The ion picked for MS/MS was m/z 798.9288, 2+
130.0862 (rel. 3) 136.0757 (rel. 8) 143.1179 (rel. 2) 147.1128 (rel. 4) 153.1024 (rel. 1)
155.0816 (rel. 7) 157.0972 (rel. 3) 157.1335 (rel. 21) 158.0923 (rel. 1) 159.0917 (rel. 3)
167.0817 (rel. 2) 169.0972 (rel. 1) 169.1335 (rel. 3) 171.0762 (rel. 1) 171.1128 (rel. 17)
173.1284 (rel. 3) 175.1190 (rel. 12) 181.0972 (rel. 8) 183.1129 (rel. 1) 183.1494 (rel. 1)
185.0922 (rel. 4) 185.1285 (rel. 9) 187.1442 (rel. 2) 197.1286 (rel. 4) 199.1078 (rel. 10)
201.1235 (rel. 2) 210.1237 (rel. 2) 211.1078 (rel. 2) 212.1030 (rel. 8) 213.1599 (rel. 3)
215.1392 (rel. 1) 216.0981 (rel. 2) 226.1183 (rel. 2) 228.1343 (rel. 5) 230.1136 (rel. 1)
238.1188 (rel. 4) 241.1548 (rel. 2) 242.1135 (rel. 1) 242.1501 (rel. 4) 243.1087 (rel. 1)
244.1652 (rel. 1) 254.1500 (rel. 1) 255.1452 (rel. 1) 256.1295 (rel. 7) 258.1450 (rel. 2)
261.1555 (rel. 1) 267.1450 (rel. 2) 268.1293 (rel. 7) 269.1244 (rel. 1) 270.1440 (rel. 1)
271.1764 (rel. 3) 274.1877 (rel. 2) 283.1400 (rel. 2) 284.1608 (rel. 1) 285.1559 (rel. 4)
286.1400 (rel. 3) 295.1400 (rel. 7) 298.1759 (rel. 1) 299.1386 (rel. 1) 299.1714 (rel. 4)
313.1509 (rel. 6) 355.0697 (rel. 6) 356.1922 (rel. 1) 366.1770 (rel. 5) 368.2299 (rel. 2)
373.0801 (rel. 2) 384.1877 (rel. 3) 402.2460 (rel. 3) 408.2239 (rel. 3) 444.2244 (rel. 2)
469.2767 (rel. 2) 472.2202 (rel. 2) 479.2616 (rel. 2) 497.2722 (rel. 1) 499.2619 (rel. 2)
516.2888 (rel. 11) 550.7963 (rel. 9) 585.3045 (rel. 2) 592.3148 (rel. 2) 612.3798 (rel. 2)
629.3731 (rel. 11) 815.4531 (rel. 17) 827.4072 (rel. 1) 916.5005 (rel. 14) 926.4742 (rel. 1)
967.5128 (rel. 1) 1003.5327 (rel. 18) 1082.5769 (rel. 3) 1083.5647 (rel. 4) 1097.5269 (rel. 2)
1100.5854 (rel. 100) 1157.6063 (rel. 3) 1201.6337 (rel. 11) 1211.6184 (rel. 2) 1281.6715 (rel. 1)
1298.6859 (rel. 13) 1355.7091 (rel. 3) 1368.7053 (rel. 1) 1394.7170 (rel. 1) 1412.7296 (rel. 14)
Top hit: ALGGPTPSTWINQVR [0.99]
Mods: none
Chemical formula: C71H113N21O21
Theoretical neutral mass: 1595.8420 Da
Precursor mass error: +0.7 ppm
Backbone bonds with an ion: 13 of 14
Protein: Steroidogenic acute regulatory protein, mitochondrial (STAR, P49675)
Position in protein: 39-53
Neutral mass: 1595.843 Da
Order not fixed by the main ion series: A1-L2
Assignments:
175.1190 y1
274.1877 y2
402.2460 y3
516.2888 y4
629.3731 y5
815.4531 y6
916.5005 y7
1003.5327 y8
1100.5854 y9
550.7963 y9²⁺
1201.6337 y10
1298.6859 y11
1355.7091 y12
1412.7296 y13
185.1285 b2
242.1501 b3
299.1714 b4
497.2722 b6
158.0923 y1-NH3
499.2619 y4-NH3
1082.5769 y9-H2O
1083.5647 y9-NH3
592.3148 y10-H2O²⁺
1394.7170 y13-H2O
479.2616 b6-H2O
157.1335 a2
271.1764 a4
469.2767 a6
143.1179 internal LG-CO
155.0816 internal GP
157.0972 internal PS-CO
167.0817 internal PS-H2O
171.1128 internal LG
181.0972 internal PT-H2O
185.0922 internal PS
199.1078 internal PT
212.1030 internal GGP
228.1343 internal IN
238.1188 internal GPT-H2O
243.1087 internal NQ
256.1295 internal GPT
268.1293 internal TPS-H2O
286.1400 internal TPS
313.1509 internal GGPT
356.1922 internal INQ
472.2202 internal PSTW
585.3045 internal PSTWI
159.0917 Imm-W

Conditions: The specimen is from Homo sapiens. The sample: clinical group: histologically normal; time: fetal; material: ovary; extract: SDS-PAGE gel protein fractionation; method: gel fractionation, LTQ Orbitrap Velos; fraction: 18. Protein digestion was performed with trypsin. Precursors were fragmented using HCD.